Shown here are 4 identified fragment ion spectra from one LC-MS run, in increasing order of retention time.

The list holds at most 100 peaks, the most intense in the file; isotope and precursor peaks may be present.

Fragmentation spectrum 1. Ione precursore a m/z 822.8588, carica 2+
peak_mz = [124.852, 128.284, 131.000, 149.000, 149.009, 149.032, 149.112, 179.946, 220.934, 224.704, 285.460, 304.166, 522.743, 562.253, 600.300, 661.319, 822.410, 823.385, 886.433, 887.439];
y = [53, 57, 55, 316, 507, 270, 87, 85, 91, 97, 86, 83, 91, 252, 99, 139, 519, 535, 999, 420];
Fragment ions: y7 (886.43), y7 iso1 (887.44), y4 (562.25), y5 (661.32), y2 (304.17)
Peptide: EGSENNQPQVEEER
Reliability: 90%
Theoretical neutral mass: 1643.7023 Da | Species: Homo sapiens | Observed mass: 1643.703 Da

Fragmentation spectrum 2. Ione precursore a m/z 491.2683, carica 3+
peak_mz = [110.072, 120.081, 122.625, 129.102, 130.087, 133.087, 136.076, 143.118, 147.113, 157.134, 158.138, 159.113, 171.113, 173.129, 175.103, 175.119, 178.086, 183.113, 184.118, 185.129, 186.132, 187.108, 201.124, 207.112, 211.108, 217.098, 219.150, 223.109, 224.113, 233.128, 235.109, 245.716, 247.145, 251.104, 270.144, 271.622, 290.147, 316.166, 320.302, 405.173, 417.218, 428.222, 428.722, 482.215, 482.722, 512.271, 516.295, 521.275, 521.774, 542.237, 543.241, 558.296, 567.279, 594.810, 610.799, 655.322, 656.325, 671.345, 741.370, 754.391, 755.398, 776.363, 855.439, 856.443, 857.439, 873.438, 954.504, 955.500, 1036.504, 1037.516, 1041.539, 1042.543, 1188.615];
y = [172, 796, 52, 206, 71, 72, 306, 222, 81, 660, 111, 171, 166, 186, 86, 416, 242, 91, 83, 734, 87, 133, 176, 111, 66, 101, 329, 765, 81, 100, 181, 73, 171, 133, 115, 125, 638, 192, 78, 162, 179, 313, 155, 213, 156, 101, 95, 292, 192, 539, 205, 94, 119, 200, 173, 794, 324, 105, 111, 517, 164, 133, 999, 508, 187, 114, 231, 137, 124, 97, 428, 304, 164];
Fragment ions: y7 (855.44), immonium F (120.08), y5 (655.32), b2 (185.13), a2 (157.13), y2 (290.15), y4 (542.24), y6 (754.39), y7 iso1 (856.44), y9 (1041.54), y1 (175.12), int(VF-CO) (219.15), y5 iso1 (656.33), y7^2 (428.22), y9 iso1 (1042.54), y9^2 (521.28), y8 (954.50), int(AV-CO) (143.12), y4 iso1 (543.24), y10^2 (594.81), y9^2 iso1 (521.77), y7 iso2 (857.44), int(VT-CO) (173.13), int(FS) (235.11), int(VT) (201.12), immonium H (110.07), int(SV-CO) (159.11), int(VF) (247.15), int(AV) (171.11), y10 (1188.62), y6 iso1 (755.40), y3 (405.17), y7^2 iso1 (428.72), y8 iso1 (955.50), int(SV) (187.11), y4^2 (271.62), int(FS-CO) (207.11), a2 iso1 (158.14), y12-NH3^2 (671.35), int(FS-H2O) (217.10), y9-H2O^2 (512.27), int(VT-H2O) (183.11), b2 iso1 (186.13)
Peptide: IAVFSVTVLHDDR
Reliability: 99%
Theoretical neutral mass: 1470.7831 Da | Species: Homo sapiens | Observed mass: 1470.783 Da

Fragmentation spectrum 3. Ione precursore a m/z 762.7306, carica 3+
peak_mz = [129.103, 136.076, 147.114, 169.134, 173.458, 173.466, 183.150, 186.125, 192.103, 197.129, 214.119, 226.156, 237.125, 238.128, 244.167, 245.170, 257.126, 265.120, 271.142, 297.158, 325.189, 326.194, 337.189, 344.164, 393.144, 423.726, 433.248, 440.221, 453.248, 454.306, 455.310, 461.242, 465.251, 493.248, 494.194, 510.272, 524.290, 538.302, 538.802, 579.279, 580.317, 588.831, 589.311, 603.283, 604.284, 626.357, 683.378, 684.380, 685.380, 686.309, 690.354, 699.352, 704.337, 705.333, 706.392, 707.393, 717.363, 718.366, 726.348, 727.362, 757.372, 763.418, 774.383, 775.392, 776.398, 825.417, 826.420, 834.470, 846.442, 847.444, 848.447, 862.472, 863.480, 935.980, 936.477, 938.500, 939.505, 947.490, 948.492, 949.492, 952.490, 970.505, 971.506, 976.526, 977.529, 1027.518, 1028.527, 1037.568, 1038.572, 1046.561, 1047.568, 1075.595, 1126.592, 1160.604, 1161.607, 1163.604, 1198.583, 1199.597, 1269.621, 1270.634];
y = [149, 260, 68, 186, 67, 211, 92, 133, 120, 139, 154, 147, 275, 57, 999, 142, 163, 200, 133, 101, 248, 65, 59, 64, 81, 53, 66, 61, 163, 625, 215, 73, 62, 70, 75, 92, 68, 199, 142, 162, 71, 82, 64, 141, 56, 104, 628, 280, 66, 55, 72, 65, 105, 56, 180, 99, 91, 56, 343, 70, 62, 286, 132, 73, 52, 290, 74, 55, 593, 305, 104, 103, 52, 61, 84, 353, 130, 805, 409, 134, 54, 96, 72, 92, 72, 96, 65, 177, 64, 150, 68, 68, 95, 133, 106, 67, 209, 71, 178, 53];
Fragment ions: y2 (244.17), y9 (947.49), y7 (683.38), y4 (454.31), y8 (846.44), y9 iso1 (948.49), y8 iso1 (847.44), y7 iso1 (684.38), a2 (237.13), immonium Y (136.08), int(PVQ) (325.19), y4 iso1 (455.31), b2 (265.12), int(PV-CO) (169.13), int(QQ) (257.13), int(PVQQ) (453.25), int(VN) (214.12), y10 (1046.56), y1-H2O (129.10), y2-H2O (226.16), y2 iso1 (245.17), int(PV) (197.13), y9 iso2 (949.49), int(GVN) (271.14), int(VN-CO) (186.13), y11 (1160.60), b7 (774.38), y11 iso1 (1161.61), y8 iso2 (848.45), y6 (626.36), b9 (970.51), b11 (1126.59), int(PVQQG) (510.27), b6 (717.36), int(YGGD) (393.14), b7 iso1 (775.39), b4 (461.24), b9 iso1 (971.51), y1 (147.11), y10 iso1 (1047.57), a4 (433.25), y7 iso2 (685.38), int(PVQ) iso1 (326.19), b6-H2O (699.35), b3-H2O (344.16), a2 iso1 (238.13), b6 iso1 (718.37), b9-H2O (952.49), y8^2 (423.73), b7 iso2 (776.40)
Peptide: YTPVQQGPVGVNVTYGGDPIPK
Reliability: 99%
Theoretical neutral mass: 2285.1692 Da | Species: Homo sapiens | Observed mass: 2285.170 Da

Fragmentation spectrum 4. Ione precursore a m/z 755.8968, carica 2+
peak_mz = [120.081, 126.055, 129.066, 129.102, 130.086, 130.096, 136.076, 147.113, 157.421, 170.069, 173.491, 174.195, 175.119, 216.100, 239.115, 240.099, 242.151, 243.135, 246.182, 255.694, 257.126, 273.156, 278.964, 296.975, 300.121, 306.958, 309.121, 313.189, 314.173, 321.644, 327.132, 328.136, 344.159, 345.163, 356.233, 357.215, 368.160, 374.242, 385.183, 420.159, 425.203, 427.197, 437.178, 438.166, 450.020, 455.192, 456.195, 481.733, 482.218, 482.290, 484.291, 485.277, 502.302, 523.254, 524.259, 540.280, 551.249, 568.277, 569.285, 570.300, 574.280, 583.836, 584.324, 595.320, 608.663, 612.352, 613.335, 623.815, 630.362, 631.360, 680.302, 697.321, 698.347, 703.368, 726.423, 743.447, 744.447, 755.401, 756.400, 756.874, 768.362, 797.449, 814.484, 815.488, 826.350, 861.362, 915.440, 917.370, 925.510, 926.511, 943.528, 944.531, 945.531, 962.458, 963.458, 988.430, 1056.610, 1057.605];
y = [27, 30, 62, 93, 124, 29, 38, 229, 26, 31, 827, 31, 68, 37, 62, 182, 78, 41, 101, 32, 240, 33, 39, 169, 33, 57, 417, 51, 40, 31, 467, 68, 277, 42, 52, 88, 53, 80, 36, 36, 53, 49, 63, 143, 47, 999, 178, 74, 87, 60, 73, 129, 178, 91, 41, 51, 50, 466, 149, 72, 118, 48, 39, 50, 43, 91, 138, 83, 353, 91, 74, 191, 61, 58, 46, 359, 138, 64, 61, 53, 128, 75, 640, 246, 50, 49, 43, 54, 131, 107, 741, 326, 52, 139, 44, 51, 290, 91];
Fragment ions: b4 (455.19), y8 (943.53), y7 (814.48), b3 (327.13), b5 (568.28), b3-H2O (309.12), y6 (743.45), y5 (630.36), y8 iso1 (944.53), y9 (1056.61), int(SQQ) (344.16), y7 iso1 (815.49), int(QQ) (257.13), y1 (147.11), b6 (697.32), y4 (502.30), b4 iso1 (456.20), b5 iso1 (569.29), b4-NH3 (438.17), y5-NH3 (613.34), y6 iso1 (744.45), y8-H2O (925.51), y4-NH3 (485.28), b7 (768.36), y1-NH3 (130.09), y8-H2O iso1 (926.51), y2 (246.18), y1-H2O (129.10), y5 iso1 (631.36), y9 iso1 (1057.61), y3-NH3 (357.22), y3 (374.24), int(QL) (242.15), y4-H2O (484.29), b3 iso1 (328.14), b4-H2O (437.18), y8 iso2 (945.53), y3-H2O (356.23), a5 (540.28), int(ALQ) (313.19), b5-NH3 (551.25), a4 (427.20), y10-H2O^2 (583.84), y6-NH3 (726.42), int(SQQ) iso1 (345.16), int(LE) (243.14), int(LEA) (314.17), y10-NH3^2 (584.32), int(SQ) (216.10), int(QQQ) (385.18)
Peptide: [Gln->pyro-Glu]-QSQQLEALQQQVK
Reliability: 99%
Theoretical neutral mass: 1509.7787 Da | Species: Homo sapiens | Observed mass: 1509.779 Da

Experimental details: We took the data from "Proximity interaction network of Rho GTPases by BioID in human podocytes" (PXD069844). Organism: Homo sapiens. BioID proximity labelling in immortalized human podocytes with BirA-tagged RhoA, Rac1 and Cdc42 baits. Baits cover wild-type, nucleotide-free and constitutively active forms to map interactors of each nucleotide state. The sample: material: immortalized podocytes, streptavidin pulldown; treatment: BioID bait Rac1; genotype: wild type. Protease used: trypsin. Spectra were acquired on Orbitrap Fusion.